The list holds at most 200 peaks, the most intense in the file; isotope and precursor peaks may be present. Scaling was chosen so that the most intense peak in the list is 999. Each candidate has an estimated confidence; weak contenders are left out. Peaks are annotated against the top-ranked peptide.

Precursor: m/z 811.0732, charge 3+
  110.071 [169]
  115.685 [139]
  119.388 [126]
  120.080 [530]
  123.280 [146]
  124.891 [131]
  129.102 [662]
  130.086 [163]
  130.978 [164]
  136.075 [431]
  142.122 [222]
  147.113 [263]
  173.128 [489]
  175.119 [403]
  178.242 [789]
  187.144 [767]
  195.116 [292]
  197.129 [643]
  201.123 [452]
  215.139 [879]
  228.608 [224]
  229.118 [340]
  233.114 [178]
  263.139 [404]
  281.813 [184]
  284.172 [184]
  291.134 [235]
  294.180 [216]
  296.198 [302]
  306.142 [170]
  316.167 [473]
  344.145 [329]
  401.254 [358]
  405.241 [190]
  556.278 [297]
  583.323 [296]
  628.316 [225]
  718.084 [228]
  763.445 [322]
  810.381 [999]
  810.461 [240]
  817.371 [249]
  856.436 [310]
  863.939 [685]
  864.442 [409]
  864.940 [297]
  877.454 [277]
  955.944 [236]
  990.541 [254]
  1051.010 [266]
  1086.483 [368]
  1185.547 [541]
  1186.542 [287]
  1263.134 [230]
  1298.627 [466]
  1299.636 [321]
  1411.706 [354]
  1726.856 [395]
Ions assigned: y1 at 147.113 | y2 at 294.180 | y4 at 556.278 | y7 at 856.436 | y9 at 1086.483 | y10 at 1185.547 | y11 at 1298.627 | y12 at 1411.706 | y15 at 1726.856 | y15(2+) at 863.939 | b2 at 215.139 | y1-H2O at 129.102 | y1-NH3 at 130.086 | y18-NH3(2+) at 1051.010 | b2-H2O at 197.129 | b3-H2O at 296.198 | a2 at 187.144 | TV-CO internal at 173.128 | TV internal at 201.123 | VE internal at 229.118 | FPA internal at 316.167 | VED internal at 344.145 | imm F at 120.080 | y15(2+) M+1 at 864.442 | y15(2+) M+2 at 864.940 | y10 M+1 at 1186.542 | y11 M+1 at 1299.636
Best match: ITVEDFPAFILVDDKGN(+0.98)DFFK
Estimated confidence: 95%
PTMs: deamidation on N17
Precursor mass error: -0.7 ppm
Share of listed intensity explained: 57%
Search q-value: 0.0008
Order taken from the database: I1-T2, V3-F6, P7-F9, K15-N17, D18-F19

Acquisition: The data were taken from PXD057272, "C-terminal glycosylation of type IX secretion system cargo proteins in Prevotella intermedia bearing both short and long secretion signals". Origin (species): Prevotella intermedia ATCC 25611 = DSM 20706. Sample conditions: strain: ATCC 25611; medium: brain-heart infusion and tryptic soy broth with hemin, vitamin K and cysteine; time: 24 h growth. Protein digestion was performed with trypsin. What were the spectra measured on? Orbitrap Fusion Lumos.